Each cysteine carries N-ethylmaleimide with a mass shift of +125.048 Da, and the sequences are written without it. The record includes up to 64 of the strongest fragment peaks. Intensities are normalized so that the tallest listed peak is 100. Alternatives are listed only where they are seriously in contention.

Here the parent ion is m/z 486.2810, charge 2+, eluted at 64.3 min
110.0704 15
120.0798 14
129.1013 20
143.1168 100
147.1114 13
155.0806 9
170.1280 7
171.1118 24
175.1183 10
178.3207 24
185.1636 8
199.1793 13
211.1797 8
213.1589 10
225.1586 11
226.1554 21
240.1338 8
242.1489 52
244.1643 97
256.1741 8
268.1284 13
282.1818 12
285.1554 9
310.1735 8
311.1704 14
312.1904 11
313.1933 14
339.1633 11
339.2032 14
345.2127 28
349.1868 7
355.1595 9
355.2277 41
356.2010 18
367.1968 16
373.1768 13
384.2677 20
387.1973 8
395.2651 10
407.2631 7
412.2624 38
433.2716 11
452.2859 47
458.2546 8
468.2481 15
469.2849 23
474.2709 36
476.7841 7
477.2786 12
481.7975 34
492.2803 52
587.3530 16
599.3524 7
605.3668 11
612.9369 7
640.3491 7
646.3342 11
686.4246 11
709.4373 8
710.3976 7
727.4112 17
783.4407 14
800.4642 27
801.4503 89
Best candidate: GLN[-17.0265]VLFTPK - 70% / another sequence or form - 30%
Neutral mass: 970.547 Da
Peaks accounted for: 120.0798 imm. F, 129.1013 y1-H2O, 143.1168 a2, 147.1114 y1, 171.1118 b2, 185.1636 internal-VL-CO, 213.1589 internal-VL, 226.1554 y2-H2O, 240.1338 a3, 244.1643 y2, 268.1284 b3, 310.1735 internal-LN[-17.0265]V, 339.2032 a4, 345.2127 y3, 349.1868 b4-H2O, 367.1968 b4, 474.2709 y4-H2O, 477.2786 parent-H2O 2+, 492.2803 y4, 587.3530 y5-H2O, 605.3668 y5, 686.4246 y6-H2O, 783.4407 y7-H2O, 801.4503 y7

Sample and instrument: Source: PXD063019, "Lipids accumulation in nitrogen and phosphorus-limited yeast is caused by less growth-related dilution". The study's record names Yarrowia lipolytica and Rhodotorula toruloides. Sample details: strain: IFO0880; material: cells; method: label-free data-dependent acquisition, Orbitrap Fusion Lumos. Protease for the digest: trypsin. Ion dissociation was performed by HCD.